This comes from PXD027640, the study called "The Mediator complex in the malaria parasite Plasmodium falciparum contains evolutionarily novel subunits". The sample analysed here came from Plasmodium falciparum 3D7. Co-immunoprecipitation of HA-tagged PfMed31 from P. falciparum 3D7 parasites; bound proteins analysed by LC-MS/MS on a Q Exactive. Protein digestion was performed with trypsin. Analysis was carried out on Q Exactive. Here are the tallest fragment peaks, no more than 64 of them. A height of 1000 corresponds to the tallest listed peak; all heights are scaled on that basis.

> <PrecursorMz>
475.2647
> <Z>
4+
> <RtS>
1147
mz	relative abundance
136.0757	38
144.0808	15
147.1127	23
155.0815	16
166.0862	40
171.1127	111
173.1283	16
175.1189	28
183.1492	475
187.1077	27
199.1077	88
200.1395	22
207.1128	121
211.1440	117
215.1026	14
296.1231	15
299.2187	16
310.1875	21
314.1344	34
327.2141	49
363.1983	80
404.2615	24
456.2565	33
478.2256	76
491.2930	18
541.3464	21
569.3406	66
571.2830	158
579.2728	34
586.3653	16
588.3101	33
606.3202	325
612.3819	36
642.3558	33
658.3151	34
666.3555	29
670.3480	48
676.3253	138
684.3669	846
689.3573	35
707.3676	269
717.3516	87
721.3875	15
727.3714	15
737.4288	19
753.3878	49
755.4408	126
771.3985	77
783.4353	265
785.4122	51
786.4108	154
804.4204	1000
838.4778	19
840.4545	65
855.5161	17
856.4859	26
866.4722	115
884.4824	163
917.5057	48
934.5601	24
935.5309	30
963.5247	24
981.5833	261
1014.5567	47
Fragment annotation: 147.1127 is y1 +K; 404.2615 is y3 +TR; 491.2930 is y4 +S; 606.3202 is y5 +D; 707.3676 is y6 +T; 804.4204 is y7 +P; 917.5057 is y8 +I; 1014.5567 is y9 +P; 786.4108 is y14^2; 171.1127 is b2 +IG; 327.2141 is b3 +R; 569.3406 is b5 +IE; 684.3669 is b6 +D; 783.4353 is b7 +V; 884.4824 is b8 +T; 588.3101 is y5-H2O; 689.3573 is y6-H2O; 310.1875 is b3-NH3; 666.3555 is b6-H2O; 866.4722 is b8-H2O; 963.5247 is b9-H2O; 299.2187 is a3; 541.3464 is a5; 755.4408 is a7; 856.4859 is a8; 183.1492 is internal-PI-CO; 187.1077 is internal-DV-CO; 199.1077 is internal-TP; 211.1440 is internal-PI; 215.1026 is internal-DV; 296.1231 is internal-PTD-H2O; 314.1344 is internal-PTD; 456.2565 is internal-GRIE; 658.3151 is internal-PTDSTR
Proposed peptide: IGRIEDVTPIPTDSTRK 99%
Molecular formula: C81H140N24O28; Cleavages seen: 13 of 16; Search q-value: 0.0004; Protein match: 40S ribosomal protein S11 (PF3D7_0516200, A0A5K1K925); Residues: 126-142; Species: Plasmodium falciparum; Order not shown by the fragments: I1-G2, I4-E5, T15-R16